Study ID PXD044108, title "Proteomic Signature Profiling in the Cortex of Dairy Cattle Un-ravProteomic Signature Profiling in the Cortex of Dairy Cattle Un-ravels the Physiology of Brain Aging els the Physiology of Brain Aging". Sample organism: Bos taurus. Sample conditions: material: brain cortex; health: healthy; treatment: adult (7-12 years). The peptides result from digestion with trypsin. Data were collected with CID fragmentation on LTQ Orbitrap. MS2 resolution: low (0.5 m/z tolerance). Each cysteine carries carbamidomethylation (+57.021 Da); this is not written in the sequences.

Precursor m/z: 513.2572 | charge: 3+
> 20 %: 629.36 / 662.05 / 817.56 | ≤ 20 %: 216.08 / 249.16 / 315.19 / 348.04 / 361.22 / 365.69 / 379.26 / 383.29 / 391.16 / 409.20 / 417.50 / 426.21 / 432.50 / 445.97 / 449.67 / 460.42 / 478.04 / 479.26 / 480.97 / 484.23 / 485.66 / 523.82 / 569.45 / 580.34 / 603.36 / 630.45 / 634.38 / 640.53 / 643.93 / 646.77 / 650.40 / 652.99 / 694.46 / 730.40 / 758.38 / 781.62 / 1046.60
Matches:
  SKYLASASTMDHAR, probability 90%
Modified residues: none; Monoisotopic mass: 1536.7355 Da; Cleavages seen: 9 of 13; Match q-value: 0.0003; Protein: Myelin basic protein (MBP, P02687); Precursor neutral mass: 1536.750 Da; Residues the ladder does not order: S1-K2, A5-S6, M10-D11, A13-R14
Ion assignments: {"216.08": "b_2", "315.19": "y_5^2+", "365.69": "y_6^2+", "379.26": "b_3", "383.29": "y_3", "409.20": "y_7^2+", "523.82": "y_10^2+", "569.45": "b_11-H2O^2+", "580.34": "y_11^2+", "629.36": "y_5", "630.45": "y_5 isotope", "646.77": "b_12^2+", "650.40": "b_6", "652.99": "y_12-H2O^2+", "662.05": "y_12^2+", "730.40": "y_6", "817.56": "y_7", "1046.60": "y_10"}